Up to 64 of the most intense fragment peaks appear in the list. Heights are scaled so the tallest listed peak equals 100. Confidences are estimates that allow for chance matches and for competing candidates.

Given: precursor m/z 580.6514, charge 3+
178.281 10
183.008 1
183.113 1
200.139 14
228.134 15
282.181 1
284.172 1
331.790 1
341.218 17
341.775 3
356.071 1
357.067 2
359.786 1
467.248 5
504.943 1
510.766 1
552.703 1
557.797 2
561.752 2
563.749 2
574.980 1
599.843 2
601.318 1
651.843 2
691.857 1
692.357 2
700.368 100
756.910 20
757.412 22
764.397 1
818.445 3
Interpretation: NLIPTVIEQTNRGER
P(correct): 0.90
Calculated mass: 1738.9326 Da | Error: -0.1 ppm | Share of listed intensity explained: 84% | Cleavages seen: 4 of 14 | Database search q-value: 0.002 | From protein: ATP-dependent Clp protease proteolytic subunit (clpP, P80244) | Position in protein: 2-16 | Organism: Bacillus subtilis | Observed mass: 1738.932 Da
Ions assigned: 200.14 a2 | 228.13 b2 | 341.22 b3 | 467.25 y12+++ | 504.94 y13+++ | 574.98 precursor-NH3+++ | 601.32 y10++ | 651.84 y11++ | 691.86 y12-NH3++ | 692.36 y12-NH3++ iso1 | 700.37 y12++ | 756.91 y13++ | 757.41 y13++ iso1

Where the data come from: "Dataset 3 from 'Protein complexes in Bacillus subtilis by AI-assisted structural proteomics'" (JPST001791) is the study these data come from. Organism: Bacillus subtilis subsp. subtilis str. 168. Conditions of this sample: strain: 168; material: cells, soluble proteome; treatment: in-cell crosslinking with DSSO; extract: crosslinked peptides enriched by cation exchange and size exclusion chromatography. Digestion was done with trypsin. The instrument used was Orbitrap Fusion Lumos.